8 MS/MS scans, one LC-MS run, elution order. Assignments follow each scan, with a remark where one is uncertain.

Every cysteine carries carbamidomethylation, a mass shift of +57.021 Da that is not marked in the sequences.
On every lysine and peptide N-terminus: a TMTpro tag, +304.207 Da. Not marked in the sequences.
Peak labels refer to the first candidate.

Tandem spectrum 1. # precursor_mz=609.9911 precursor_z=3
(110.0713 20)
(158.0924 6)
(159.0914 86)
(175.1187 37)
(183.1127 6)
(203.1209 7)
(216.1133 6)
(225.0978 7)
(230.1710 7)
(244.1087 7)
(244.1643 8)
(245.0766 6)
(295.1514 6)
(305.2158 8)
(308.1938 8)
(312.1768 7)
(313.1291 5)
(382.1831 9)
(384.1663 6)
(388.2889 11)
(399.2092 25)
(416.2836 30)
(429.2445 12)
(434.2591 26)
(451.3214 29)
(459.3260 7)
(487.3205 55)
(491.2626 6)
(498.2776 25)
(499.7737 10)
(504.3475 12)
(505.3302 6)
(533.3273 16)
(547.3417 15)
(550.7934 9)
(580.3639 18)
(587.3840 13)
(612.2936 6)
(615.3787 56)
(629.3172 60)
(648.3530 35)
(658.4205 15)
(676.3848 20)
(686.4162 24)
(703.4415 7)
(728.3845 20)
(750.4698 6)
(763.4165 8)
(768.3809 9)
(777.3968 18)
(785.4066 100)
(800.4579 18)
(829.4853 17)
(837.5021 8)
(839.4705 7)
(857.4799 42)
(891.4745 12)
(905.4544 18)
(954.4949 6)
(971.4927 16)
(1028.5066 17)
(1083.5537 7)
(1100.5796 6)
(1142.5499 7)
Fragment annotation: H immonium = 110.0713, y1-17 = 158.0924, W immonium = 159.0914, y1 = 175.1187, int(GW-28) = 216.1133, int(SH) = 225.0978, int(GW) = 244.1087, y2-17 = 295.1514, whole tag = 305.2158, y2 = 312.1768, y3-17 = 382.1831, y3 = 399.2092, y4 = 498.2776, y5-17 = 612.2936, y5 = 629.3172, a4 = 658.4205, b4 = 686.4162, y6 = 728.3845, y7-17 = 768.3809, y7 = 785.4066, b5 = 800.4579, a6 = 829.4853, b6-18 = 839.4705, b6 = 857.4799, y8 = 971.4927, y9 = 1028.5066, b8-17 = 1083.5537, b8 = 1100.5796, y10 = 1142.5499
Peptide call: LAQS[Dehydrated]NGWGVMVSHR
Assignment confidence: probable, 85%
Other contenders: something unlisted [unlikely, 15%]
Modifications: dehydration on S4; Precursor error: -1.1 ppm; From protein: Beta-enolase (ENO3, P13929); Species: Homo sapiens

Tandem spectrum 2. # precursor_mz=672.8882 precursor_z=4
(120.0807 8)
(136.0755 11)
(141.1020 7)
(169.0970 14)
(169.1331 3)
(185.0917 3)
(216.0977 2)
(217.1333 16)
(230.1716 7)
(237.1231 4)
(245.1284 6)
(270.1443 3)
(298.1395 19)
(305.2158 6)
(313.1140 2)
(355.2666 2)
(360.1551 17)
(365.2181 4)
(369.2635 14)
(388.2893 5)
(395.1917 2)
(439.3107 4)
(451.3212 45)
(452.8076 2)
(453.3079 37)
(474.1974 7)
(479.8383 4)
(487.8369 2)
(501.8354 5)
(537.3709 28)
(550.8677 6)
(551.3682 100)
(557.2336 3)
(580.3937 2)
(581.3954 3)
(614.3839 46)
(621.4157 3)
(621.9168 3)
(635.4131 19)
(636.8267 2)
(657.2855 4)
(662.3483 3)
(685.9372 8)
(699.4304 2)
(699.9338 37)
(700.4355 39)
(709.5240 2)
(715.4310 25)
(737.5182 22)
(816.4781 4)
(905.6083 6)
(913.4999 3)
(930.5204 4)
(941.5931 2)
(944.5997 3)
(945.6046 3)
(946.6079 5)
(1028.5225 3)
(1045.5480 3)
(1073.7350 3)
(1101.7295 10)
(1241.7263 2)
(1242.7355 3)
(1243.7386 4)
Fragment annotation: F immonium = 120.0807, Y immonium = 136.0755, int(PA-28) = 141.1020, int(PA) = 169.0970, int(NT) = 216.0977, int(PF-28) = 217.1333, int(PF) = 245.1284, int(PAE) = 298.1395, whole tag = 305.2158, int(PFD) = 360.1551, int(PAPV) = 365.2181, b1^2 = 369.2635, int(PAEP) = 395.1917, y1 = 451.3212, b3^2 = 453.3079, int(PFDN) = 474.1974, b4^2 = 501.8354, b5^2 = 551.3682, y2 = 614.3839, b7^2 = 635.4131, y8-17^2 = 636.8267, int(PAEPFD) = 657.2855, b8^2 = 699.9338, b8^2 M+1 = 700.4355, a1 = 709.5240, y3 = 715.4310, b1 = 737.5182, y4 = 816.4781, b3 = 905.6083, y5-17 = 913.4999, y5 = 930.5204, y6-17 = 1028.5225, y6 = 1045.5480, a5 = 1073.7350, b5 = 1101.7295
Peptide call: KPAPVPAEPFDNTTYK via the M+1 peak
Assignment confidence: confident, 99%
Other contenders: none in contention
Modifications: only the fixed ones; From protein: NADH dehydrogenase [ubiquinone] flavoprotein 3, mitochondrial (NDUFV3, P56181); Species: Homo sapiens

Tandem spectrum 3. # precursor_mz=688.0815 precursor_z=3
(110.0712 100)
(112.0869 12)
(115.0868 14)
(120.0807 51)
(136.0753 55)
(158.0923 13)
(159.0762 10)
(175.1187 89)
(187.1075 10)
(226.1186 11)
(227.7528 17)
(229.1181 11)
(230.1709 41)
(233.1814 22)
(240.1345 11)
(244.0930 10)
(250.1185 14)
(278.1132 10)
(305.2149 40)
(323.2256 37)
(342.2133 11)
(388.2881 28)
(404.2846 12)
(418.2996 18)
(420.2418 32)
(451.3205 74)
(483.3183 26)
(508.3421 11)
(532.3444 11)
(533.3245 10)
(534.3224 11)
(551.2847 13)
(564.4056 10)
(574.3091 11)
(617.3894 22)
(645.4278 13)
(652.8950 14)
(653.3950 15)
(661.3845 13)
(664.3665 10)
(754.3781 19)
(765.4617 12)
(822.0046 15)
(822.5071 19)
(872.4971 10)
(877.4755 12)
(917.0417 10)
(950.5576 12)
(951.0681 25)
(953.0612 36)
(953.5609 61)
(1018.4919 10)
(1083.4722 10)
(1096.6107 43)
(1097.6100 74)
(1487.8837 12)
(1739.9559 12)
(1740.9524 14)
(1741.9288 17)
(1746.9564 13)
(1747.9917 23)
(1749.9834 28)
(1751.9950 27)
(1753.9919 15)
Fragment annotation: R-17 immonium = 112.0869, y1-17 = 158.0923, y1 = 175.1187, b1 = 420.2418, b3^2 = 483.3183, b2 = 533.3245, b6^2 = 653.3950, y10^2 = 765.4617, y11^2 = 822.0046, y11^2 M+1 = 822.5071, y7 = 872.4971, y9 = 1097.6100
Peptide call: DLKPQN[Deamidated]LLINER
Assignment confidence: likely, 75%
Other contenders: DLKPQNLLIN[Deamidated]ER [unlikely, 5%]; something unlisted [unlikely, 20%]
Localization is not certain.

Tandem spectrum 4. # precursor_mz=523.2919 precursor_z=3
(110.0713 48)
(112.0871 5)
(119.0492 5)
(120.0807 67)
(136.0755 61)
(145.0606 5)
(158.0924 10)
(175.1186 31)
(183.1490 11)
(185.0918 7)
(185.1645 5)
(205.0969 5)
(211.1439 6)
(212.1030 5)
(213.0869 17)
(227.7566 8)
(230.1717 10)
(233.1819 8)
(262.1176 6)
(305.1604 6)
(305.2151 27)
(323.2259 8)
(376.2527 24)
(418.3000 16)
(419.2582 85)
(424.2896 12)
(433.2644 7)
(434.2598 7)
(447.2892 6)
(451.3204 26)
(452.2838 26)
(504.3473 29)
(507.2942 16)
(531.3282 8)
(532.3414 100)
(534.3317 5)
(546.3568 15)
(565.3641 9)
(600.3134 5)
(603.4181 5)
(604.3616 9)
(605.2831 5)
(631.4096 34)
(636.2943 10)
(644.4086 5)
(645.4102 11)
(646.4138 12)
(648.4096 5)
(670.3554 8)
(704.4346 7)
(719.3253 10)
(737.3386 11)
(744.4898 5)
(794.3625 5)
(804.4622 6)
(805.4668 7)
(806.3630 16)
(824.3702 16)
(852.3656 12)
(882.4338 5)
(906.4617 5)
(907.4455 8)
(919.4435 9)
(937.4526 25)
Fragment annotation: R-17 immonium = 112.0871, F immonium = 120.0807, int(SG) = 145.0606, y1-17 = 158.0924, y1 = 175.1186, y2-17 = 305.1604, whole tag = 305.2151, b1 = 419.2582, a2 = 504.3473, b2 = 532.3414, a3 = 603.4181, y5-18 = 605.2831, b3 = 631.4096, y7-18 = 719.3253, y7 = 737.3386, b4 = 744.4898, y8-18 = 806.3630, y8 = 824.3702, y9-18 = 919.4435, y9 = 937.4526
Peptide call: NIVLSGGST[Dehydrated]MFR
Assignment confidence: possible, 55%
Other contenders: NIVLSGGS[Dehydrated]TMFR [unlikely, 30%]; something unlisted [unlikely, 15%]
Localization is not certain.
From protein: Actin-related protein 3 (ACTR3, P61158); Species: Homo sapiens

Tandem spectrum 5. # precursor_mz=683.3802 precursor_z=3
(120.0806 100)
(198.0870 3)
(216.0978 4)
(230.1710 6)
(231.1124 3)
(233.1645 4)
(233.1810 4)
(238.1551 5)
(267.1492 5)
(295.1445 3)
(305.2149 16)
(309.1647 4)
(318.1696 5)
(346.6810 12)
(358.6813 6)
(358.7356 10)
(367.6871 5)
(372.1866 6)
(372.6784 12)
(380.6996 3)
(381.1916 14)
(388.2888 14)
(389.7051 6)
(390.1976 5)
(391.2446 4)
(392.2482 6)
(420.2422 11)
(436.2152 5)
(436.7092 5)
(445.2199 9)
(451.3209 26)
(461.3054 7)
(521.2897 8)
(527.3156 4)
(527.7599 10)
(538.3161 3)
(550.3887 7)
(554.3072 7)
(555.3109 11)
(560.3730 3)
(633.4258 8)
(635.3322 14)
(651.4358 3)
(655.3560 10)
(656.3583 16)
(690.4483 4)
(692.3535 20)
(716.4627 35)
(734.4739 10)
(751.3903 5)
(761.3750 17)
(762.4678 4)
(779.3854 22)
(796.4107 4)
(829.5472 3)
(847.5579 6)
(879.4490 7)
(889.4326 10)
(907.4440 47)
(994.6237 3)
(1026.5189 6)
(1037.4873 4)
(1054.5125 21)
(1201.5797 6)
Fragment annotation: F immonium = 120.0806, int(TN-18) = 198.0870, int(TN) = 216.0978, int(FF-28) = 267.1492, int(FF) = 295.1445, whole tag = 305.2149, y4-18^2 = 358.7356, a1 = 392.2482, b1 = 420.2422, y1 = 451.3209, b2 = 521.2897, y2 = 550.3887, y3-18 = 633.4258, b3 = 635.3322, y3 = 651.4358, b4 = 692.3535, y4-18 = 716.4627, y4 = 734.4739, a5 = 751.3903, b5-18 = 761.3750, b5 = 779.3854, y5-18 = 829.5472, y5 = 847.5579, a6 = 879.4490, b6-18 = 889.4326, b6 = 907.4440, y6 = 994.6237, a7 = 1026.5189, b7-17 = 1037.4873, b7 = 1054.5125, b8 = 1201.5797
Peptide call: DTNGSQFFIT[Dehydrated]TVK
Assignment confidence: possible, 55%
Other contenders: DTNGSQFFITT[Dehydrated]VK [unlikely, 35%]
Localization is not certain.
From protein: Peptidyl-prolyl cis-trans isomerase B (PPIB, P23284); Species: Homo sapiens

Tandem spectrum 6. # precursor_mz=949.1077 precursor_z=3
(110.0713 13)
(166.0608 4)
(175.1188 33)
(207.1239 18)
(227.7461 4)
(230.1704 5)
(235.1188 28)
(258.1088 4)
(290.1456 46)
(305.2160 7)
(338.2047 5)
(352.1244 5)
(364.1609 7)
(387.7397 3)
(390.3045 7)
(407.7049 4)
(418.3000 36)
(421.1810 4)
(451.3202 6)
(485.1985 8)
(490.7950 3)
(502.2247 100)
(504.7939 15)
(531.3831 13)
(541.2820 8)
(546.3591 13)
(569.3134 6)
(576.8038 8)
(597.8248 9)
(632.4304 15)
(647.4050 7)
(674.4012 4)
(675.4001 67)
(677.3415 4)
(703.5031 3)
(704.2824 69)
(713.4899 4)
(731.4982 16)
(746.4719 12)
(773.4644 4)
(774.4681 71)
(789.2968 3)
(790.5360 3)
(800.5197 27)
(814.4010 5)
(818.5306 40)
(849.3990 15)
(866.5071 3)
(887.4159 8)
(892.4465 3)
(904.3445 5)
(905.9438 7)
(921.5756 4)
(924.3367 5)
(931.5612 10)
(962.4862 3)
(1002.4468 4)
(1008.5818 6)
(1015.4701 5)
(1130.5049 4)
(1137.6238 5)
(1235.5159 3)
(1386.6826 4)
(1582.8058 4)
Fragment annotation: H immonium = 110.0713, y1 = 175.1188, int(PH-28) = 207.1239, int(PH) = 235.1188, int(QE) = 258.1088, y2 = 290.1456, whole tag = 305.2160, int(PHE) = 364.1609, a1 = 390.3045, b1 = 418.3000, int(PHEG) = 421.1810, y4-17 = 485.1985, y4 = 502.2247, b6^2 = 504.7939, b2 = 546.3591, b7^2 = 569.3134, b8^2 = 597.8248, a3 = 647.4050, b3 = 675.4001, y6 = 704.2824, a4 = 746.4719, b4 = 774.4681, b12^2 = 849.3990, y7-18 = 904.3445, b13^2 = 905.9438, b14^2 = 962.4862, b6 = 1008.5818, y9-18 = 1130.5049, b7 = 1137.6238
Peptide call: LQEVPHEGPMCDLLW[Dioxidation]SDPDDR
Assignment confidence: probable, 90%
Other contenders: none in contention
Modifications: dioxidation on W15; Precursor error: -0.2 ppm

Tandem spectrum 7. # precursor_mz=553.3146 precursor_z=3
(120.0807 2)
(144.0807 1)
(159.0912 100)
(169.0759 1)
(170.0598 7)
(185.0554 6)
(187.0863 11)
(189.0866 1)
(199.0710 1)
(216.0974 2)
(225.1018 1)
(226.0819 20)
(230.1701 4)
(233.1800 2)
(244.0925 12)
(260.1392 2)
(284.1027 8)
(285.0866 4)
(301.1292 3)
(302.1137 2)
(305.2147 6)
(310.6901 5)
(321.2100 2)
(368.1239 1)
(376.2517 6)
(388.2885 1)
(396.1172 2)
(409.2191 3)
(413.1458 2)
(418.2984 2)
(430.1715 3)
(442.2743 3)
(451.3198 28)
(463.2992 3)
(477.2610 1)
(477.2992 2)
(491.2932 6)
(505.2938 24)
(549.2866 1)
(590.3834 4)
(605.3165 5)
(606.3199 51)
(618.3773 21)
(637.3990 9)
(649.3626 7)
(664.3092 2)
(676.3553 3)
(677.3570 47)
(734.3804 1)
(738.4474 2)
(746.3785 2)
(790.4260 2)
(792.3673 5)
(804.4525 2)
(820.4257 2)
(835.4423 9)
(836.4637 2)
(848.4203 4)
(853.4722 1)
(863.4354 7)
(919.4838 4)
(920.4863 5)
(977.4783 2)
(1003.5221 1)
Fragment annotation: W immonium = 159.0912, int(WD) = 302.1137, whole tag = 305.2147, y2-17^2 = 310.6901, b1 = 376.2517, y1 = 451.3198, a2 = 477.2992, b2 = 505.2938, a3 = 590.3834, b3 = 618.3773, y2 = 637.3990, y3 = 738.4474, b4 = 804.4525, y4 = 853.4722, b5 = 919.4838, b5 M+1 = 920.4863
Peptide call: AELWDTWK via the M+1 peak
Assignment confidence: confident, 99%
Other contenders: none in contention
Modifications: only the fixed ones; From protein: Nucleolar complex protein 4 homolog (NOC4L, Q9BVI4); Species: Homo sapiens

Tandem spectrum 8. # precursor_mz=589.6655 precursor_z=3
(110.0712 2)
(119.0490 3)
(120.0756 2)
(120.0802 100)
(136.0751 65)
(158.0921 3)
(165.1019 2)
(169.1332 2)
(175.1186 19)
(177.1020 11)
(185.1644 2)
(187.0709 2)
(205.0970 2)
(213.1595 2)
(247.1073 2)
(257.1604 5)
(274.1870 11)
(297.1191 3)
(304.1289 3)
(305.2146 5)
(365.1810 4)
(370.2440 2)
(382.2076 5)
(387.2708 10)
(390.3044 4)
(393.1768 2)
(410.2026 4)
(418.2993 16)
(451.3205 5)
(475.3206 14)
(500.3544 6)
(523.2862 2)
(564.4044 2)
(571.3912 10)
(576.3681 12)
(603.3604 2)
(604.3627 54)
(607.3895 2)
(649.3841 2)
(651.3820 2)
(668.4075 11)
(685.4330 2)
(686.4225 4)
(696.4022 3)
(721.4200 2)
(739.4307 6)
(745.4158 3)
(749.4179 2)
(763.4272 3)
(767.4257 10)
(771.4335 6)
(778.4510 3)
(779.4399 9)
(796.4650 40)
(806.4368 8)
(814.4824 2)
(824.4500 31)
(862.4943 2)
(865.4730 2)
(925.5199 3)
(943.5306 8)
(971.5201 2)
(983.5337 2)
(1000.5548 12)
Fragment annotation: F immonium = 120.0802, Y immonium = 136.0751, y1-17 = 158.0921, y1 = 175.1186, int(GF-28) = 177.1020, int(IV-28) = 185.1644, int(GE) = 187.0709, int(GF) = 205.0970, int(IV) = 213.1595, y2-17 = 257.1604, y2 = 274.1870, int(QN[Ammonia-loss]A) = 297.1191, whole tag = 305.2146, y3-17 = 370.2440, y3 = 387.2708, a1 = 390.3044, int(QN[Ammonia-loss]AL) = 410.2026, b1 = 418.2993, b2 = 475.3206, y4 = 500.3544, y5 = 571.3912, a3 = 576.3681, b3 = 604.3627, y6-17 = 651.3820, y6 = 668.4075, a4 = 739.4307, b4-18 = 749.4179, b4 = 767.4257, y7-17 = 779.4399, y7 = 796.4650, b5-18 = 806.4368, b5 = 824.4500, y8 = 943.5306, b6 = 971.5201, y9-17 = 983.5337, y9 = 1000.5548
Peptide call: LGEYGFQN[Ammonia-loss]ALIVR
Assignment confidence: likely, 65%
Other contenders: LGEYGFQ[Ammonia-loss]NALIVR [unlikely, 10%]; something unlisted [unlikely, 25%]
Localization is not certain.

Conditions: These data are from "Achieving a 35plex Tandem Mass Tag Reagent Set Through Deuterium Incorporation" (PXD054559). The sample derives from Homo sapiens. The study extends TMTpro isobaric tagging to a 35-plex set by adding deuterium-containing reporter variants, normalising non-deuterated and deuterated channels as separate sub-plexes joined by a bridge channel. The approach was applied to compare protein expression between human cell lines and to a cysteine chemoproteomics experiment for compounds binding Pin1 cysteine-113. Cell lysis in 8 M urea/EPPS, reduction (TCEP), alkylation (iodoacetamide), chloroform-methanol precipitation, Lys-C/trypsin digestion, TMTpro/TMTproD labelling with bridge channel, pooling, Sep-Pak desalting; Orbitrap Exploris 480 / Eclipse LC-MS/MS. Recorded for this sample: material: cells. Digested with trypsin. Method used for fragmentation: HCD.